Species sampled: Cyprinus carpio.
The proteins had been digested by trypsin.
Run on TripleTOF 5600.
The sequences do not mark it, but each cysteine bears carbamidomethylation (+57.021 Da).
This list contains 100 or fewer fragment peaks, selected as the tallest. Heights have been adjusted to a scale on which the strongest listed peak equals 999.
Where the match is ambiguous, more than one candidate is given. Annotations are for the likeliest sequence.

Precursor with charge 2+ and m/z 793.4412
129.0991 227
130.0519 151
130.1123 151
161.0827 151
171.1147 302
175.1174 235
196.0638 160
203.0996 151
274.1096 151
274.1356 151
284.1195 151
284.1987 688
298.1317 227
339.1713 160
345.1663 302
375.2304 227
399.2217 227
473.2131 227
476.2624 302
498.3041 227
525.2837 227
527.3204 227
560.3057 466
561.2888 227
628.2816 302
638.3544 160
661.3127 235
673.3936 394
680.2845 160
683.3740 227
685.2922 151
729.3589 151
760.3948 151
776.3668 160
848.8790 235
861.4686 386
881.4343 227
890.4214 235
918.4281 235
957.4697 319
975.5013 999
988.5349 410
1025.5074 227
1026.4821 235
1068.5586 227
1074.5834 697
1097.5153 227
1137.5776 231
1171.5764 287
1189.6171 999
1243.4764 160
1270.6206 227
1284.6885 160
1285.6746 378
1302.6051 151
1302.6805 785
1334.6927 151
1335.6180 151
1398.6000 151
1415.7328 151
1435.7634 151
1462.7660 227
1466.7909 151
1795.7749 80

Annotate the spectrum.
1189.6171 y11
975.5013 y9
1302.6805 y12
1074.5834 y10
284.1987 b3
560.3057 y5
673.3936 y6
861.4686 y8
1285.6746 y12-NH3
171.1147 b2
1171.5764 y11-H2O
1284.6885 y12-H2O

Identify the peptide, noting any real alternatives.
VALIDVNTSLGNELK, 99%

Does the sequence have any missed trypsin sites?
No missed sites.